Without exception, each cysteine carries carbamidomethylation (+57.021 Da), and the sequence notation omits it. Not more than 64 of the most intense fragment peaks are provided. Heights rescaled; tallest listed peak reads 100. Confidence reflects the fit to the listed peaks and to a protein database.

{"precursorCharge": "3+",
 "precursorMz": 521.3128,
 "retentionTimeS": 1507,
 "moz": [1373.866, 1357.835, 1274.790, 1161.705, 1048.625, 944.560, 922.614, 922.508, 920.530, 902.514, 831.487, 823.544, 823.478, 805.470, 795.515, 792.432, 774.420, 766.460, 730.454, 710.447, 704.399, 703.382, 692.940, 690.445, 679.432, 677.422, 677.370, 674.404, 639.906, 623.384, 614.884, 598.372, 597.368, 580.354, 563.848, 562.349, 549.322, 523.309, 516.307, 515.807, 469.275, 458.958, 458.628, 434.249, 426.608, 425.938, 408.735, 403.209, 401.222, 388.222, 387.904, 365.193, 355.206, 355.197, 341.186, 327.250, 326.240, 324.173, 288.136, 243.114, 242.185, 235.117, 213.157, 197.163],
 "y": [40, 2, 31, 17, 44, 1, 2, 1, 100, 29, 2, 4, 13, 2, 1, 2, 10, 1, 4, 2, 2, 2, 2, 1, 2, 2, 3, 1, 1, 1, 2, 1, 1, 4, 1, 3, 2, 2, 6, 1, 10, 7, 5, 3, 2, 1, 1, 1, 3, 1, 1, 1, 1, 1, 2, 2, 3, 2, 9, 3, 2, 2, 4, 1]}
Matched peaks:
355.206 y3 +HAK
580.354 y5 +KP
679.432 y6 +V
766.460 y7 +S
823.478 y8 +G
920.530 y9 +P
1048.625 y10 +K
1161.705 y11 +I
1274.790 y12 +I
1373.866 y13 +V
458.628 y13³⁺
288.136 b3 +GMV
401.222 b4 +I
434.249 y4-H2O
805.470 y8-H2O
902.514 y9-H2O
515.807 y10-H2O²⁺
516.307 y10-NH3²⁺
213.157 VI internal
235.117 PH internal
242.185 IK internal
469.275 PGSVK internal
458.958 y13³⁺ isotope
Rank 1: GMVIIKPGSVKPHAK (99%)
PTMs: none; Backbone bonds with an ion: 10 of 14; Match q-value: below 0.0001; Precursor neutral mass: 1560.917 Da

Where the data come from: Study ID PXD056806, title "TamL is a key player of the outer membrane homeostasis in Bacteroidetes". Organism: Flavobacterium johnsoniae. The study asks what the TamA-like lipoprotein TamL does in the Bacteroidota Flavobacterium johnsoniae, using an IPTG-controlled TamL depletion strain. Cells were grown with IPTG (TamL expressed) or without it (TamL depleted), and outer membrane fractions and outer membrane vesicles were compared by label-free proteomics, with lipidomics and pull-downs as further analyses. Sample conditions: medium: CYE medium. The digest was prepared with trypsin. Which instrument? timsTOF Pro.